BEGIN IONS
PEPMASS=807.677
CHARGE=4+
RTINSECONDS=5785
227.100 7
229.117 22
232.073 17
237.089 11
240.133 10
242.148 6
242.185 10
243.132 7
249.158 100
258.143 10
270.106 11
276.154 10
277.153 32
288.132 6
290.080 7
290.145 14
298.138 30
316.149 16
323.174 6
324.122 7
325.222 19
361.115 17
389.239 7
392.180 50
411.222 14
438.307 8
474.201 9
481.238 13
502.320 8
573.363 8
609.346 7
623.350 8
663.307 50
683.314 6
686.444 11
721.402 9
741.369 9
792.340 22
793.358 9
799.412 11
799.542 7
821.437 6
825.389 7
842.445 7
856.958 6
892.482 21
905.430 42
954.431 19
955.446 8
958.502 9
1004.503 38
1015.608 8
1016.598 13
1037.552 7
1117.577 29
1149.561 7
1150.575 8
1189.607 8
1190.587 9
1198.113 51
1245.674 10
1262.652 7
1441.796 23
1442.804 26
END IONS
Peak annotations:
int(EP)	227.100
int(LD)	229.117
int(IK)	242.185
int(IE)	243.132
a2	249.158
b2	277.153
y2	290.145
int(AEP)	298.138
int(DLS)	316.149
int(PVK)	325.222
b3	392.180
int(PVKI)	438.307
int(PPSAQ)	481.238
y10^2	623.350
y5	663.307
y12^2	721.402
y6	792.340
y14^2	821.437
y15^2	856.958
y16^2	892.482
y7	905.430
y8	1004.503
y9	1117.577
y22-NH3^2	1189.607
y22^2	1198.113
y10	1245.674
y12	1441.796
y12 13C	1442.804
Call: YLDLSIKPPSAQMAAAEPVKIVIEPFEDR
Confidence: very strong, 99%
Chemical formula: C147H235N35O44S
Intensity explained: 67%
Cleavages seen: 14 of 28
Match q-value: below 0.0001
Observed mass: 3226.679 Da

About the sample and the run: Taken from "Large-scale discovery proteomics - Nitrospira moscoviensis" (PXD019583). The sample under study is from Nitrospira moscoviensis. Sample details: run type: fraction series; strain: M-1; genome: NZ_CP011801.1; material: cells; medium: NOB mineral salts medium with nitrite; setting: membrane bioreactor, steady state; extract: soluble protein fraction, high pH reversed-phase fractionated; fraction: high pH fraction 6. Proteolysis was carried out with trypsin. Recorded on Q Exactive.